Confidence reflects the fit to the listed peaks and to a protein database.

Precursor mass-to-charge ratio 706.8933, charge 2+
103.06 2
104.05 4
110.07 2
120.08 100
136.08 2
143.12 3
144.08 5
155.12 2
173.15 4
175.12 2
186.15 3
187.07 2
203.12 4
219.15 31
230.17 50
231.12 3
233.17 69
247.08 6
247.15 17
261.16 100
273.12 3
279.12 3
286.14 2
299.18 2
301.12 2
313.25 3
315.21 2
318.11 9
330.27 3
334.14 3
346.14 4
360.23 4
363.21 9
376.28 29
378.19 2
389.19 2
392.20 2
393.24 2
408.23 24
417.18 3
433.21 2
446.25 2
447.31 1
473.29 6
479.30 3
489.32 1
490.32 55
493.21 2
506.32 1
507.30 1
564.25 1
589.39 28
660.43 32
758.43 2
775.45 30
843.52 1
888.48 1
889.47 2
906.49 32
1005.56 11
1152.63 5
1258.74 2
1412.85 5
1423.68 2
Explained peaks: immonium M = 104.05; immonium F = 120.08; int DA = 187.07; int VM-CO = 203.12; int FV-CO = 219.15; intact tag = 230.17; int VM = 231.12; a2 = 233.17; int MD = 247.08; int FV = 247.15; b2 = 261.16; int DAV = 286.14; int MDA = 318.11; int VMD = 346.14; int LFV = 360.23; y1 = 376.28; int FVM = 378.19; b3 = 408.23; int VMDA = 417.18; y2-NH3 = 473.29; a4 = 479.30; y2 = 490.32; int FVMD = 493.21; b4 = 507.30; y3 = 589.39; y4 = 660.43; y5-NH3 = 758.43; y5 = 775.45; y6-H2O = 888.48; y6-NH3 = 889.47; y6 = 906.49; y7 = 1005.56; y8 = 1152.63
Candidates:
1. FLFVMDAVNK[TMT6plex] (confidence 99%)
Error: -1.1 ppm
Share of listed intensity explained: 89%
Bonds covered: 8 of 9
Observed mass: 1411.772 Da
Residues the ladder does not order: F1-L2

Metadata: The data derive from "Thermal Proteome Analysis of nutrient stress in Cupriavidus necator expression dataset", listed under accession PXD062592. The sample derives from Cupriavidus necator H16. Sample details: strain: H16; material: cells. enzyme=trypsin. The mass spectrometer was Q Exactive. Processing: isotope clusters collapsed and converted to charge 1; other peaks left as measured.